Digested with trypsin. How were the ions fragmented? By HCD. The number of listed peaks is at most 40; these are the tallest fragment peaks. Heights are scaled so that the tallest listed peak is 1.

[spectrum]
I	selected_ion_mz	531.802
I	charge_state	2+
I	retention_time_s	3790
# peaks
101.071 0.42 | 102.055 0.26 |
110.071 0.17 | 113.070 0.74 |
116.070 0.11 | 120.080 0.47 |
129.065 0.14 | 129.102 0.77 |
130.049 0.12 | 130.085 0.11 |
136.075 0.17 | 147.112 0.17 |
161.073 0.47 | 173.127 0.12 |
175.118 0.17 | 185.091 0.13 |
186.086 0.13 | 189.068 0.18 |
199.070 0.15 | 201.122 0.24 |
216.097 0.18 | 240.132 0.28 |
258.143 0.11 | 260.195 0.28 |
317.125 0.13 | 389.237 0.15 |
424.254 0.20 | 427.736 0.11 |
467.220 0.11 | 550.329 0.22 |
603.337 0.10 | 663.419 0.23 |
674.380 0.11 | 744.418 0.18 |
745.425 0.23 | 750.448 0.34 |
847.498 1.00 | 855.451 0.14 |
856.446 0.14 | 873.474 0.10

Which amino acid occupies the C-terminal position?
Arginine, symbol R.

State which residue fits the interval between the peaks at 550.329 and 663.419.
The distance between the peaks is 113.090, which fits the residue mass of leucine or isoleucine (L/I), 113.084.

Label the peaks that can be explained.
imm Y at 136.075 | y1 at 175.118 | b2-NH3 at 199.070 | b2 at 216.097 | y7++ at 424.254 | y4 at 550.329 | y5 at 663.419 | y6 at 750.448 | y7 at 847.498

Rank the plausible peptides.
TNPSLYVLR
How sure: 0.99

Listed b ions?
b2.

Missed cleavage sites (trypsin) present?
No missed cleavages.

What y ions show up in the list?
y1, y4, y5, y6 and y7.

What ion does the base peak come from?
The peak at m/z 847.498 belongs to y7, i.e. the last 7 residues (PSLYVLR), charge 1+.